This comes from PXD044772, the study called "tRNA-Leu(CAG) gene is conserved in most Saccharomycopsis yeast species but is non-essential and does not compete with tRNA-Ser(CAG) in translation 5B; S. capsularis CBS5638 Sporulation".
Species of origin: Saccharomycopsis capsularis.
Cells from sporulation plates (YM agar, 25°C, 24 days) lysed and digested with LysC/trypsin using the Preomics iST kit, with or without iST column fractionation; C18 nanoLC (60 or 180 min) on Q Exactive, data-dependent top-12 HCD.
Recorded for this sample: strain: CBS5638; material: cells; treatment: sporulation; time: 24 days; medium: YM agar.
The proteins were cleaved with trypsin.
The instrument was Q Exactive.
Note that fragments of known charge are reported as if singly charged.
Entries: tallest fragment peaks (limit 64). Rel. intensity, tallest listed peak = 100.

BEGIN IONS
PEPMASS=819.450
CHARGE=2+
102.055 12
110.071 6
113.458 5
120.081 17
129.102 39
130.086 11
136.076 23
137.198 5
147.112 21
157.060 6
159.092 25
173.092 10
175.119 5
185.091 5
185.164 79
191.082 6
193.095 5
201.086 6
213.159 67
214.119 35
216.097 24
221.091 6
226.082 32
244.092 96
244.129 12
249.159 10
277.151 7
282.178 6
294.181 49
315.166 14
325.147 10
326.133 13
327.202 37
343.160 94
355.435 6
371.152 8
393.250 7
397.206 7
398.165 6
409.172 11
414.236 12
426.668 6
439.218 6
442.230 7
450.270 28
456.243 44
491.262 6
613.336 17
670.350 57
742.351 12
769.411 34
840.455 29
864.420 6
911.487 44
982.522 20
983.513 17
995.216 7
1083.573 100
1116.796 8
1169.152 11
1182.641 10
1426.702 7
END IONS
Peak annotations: 147.112 [y1] | 294.181 [y2] | 393.250 [y3] | 450.270 [y4] | 613.336 [y5] | 670.350 [y6] | 769.411 [y7] | 840.455 [y8] | 911.487 [y9] | 982.522 [y10] | 1083.573 [y11] | 1182.641 [y12] | 213.159 [b2] | 327.202 [b3] | 456.243 [b4] | 129.102 [y1-H2O] | 130.086 [y1-NH3] | 277.151 [y2-NH3] | 439.218 [b4-NH3] | 185.164 [a2] | 173.092 [internal-TA] | 193.095 [internal-GY-CO] | 214.119 [internal-VN] | 216.097 [internal-NE-CO] | 221.091 [internal-GY] | 226.082 [internal-NE-H2O] | 244.092 [internal-NE] | 244.129 [internal-TAA] | 315.166 [internal-TAAA] | 325.147 [internal-VNE-H2O] | 343.160 [internal-VNE] | 442.230 [internal-VNEV] | 102.055 [immonium E] | 120.081 [immonium F] | 136.076 [immonium Y]
Ranking:
1. IVNEVTAAAVGYGVFK - confident
PTMs: none
Elemental formula: C76H120N18O22
Theoretical neutral mass: 1636.8825 Da
Share of listed intensity explained: 83%
From protein: Adenyl-nucleotide exchange factor (DASC09_043090, A0AAV5QQF8)
Protein positions: 170-185
Neutral mass: 1636.885 Da
Order taken from the database: I1-V2